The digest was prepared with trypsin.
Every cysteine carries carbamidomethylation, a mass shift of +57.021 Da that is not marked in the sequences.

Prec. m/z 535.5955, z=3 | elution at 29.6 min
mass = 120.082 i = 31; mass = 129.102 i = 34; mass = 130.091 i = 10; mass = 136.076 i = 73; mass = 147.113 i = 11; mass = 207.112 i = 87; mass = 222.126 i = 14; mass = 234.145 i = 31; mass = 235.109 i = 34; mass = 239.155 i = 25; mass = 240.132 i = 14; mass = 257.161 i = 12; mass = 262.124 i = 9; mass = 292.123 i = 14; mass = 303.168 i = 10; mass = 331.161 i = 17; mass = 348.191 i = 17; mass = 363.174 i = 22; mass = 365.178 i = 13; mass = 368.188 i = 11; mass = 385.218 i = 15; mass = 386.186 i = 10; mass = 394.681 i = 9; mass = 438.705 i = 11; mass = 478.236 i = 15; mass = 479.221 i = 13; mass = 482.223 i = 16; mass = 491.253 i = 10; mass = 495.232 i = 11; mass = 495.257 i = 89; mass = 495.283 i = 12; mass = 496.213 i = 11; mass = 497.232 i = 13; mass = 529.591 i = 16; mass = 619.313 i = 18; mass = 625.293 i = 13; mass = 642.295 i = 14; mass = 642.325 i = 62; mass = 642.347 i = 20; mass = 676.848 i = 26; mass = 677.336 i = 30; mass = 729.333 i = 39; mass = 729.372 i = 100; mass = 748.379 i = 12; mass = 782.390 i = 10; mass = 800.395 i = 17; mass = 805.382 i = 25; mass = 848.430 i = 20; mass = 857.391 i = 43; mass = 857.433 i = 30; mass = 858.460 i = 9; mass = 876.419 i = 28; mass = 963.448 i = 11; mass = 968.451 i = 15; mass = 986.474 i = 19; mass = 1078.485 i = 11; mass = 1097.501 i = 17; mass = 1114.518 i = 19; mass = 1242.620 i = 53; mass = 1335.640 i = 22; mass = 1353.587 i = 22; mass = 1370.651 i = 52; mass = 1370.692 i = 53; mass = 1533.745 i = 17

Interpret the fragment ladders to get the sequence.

Precursor m/z 535.5955, charge 3+, neutral mass 1603.765 Da.

y ladder, read from the C-terminal end, beginning with water plus a proton (19.018):
y1 147.113: +128.095 = K
y2 234.145: +87.032 = S
y3 348.191: +114.046 = N
y4 495.257: +147.066 = F
y5 642.325: +147.068 = F
y7 800.395: +158.070 = tentatively A + S, or G + T, order unknown
y 986.474: +186.079 = tentatively W, or A + D, or E + G, order unknown
y 1114.518: +128.044 = Q
y 1242.620: +128.102 = K
y 1533.745: +291.125 = tentatively Q + Y, order unknown
Remaining mass between the last y ion and MH+: 71.03 = A

b-ion series, N-terminus onward, starting at 1.007 (a proton):
b2 235.109: +234.102 = tentatively A + Y, or F + S, or H + P, order unknown
b4 491.253: +256.144 = tentatively K + Q, order unknown
b5 619.313: +128.060 = Q
b 805.382: +186.069 = tentatively W, or A + D, or E + G, order unknown
b 876.419: +71.037 = A
b 963.448: +87.029 = S

The complement of y 1533.745 lies 163.07 from b 235.109: Y
The complement of y 1242.620 lies 128.05 from b 235.109: Q

These steps get as far as AYQKQ<gap 186.069>ASFFNSK, leaving the gaps open.

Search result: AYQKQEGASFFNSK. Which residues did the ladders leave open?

186.069 = EG (calculated 186.064)
Total: 1603.763 Da calculated, 1603.765 Da from the precursor.

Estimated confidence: 0.99
Ions assigned: y4 = 495.26, a2 = 207.11, imm. Y = 136.08, y5 = 642.33, y11 = 1242.62, y12 = 1370.65, y1-H2O = 129.10, b2 = 235.11, y2 = 234.15, imm. F = 120.08, y12-NH3²⁺ = 677.34, b8 = 876.42, b7 = 805.38, a8 = 848.43, y10 = 1114.52, y9 = 986.47, b5 = 619.31, y3-NH3 = 331.16, y7 = 800.40, y3 = 348.19, y10-NH3 = 1097.50, y13 = 1533.75, b9²⁺ = 482.22, prec-H2O³⁺ = 529.59, QKQ internal = 385.22, y4-NH3 = 478.24, y9-H2O = 968.45, y5-NH3 = 625.29, y6²⁺ = 365.18, QK internal = 257.16, b9 = 963.45, y1 = 147.11, b4 = 491.25, y7-H2O = 782.39, b7-NH3²⁺ = 394.68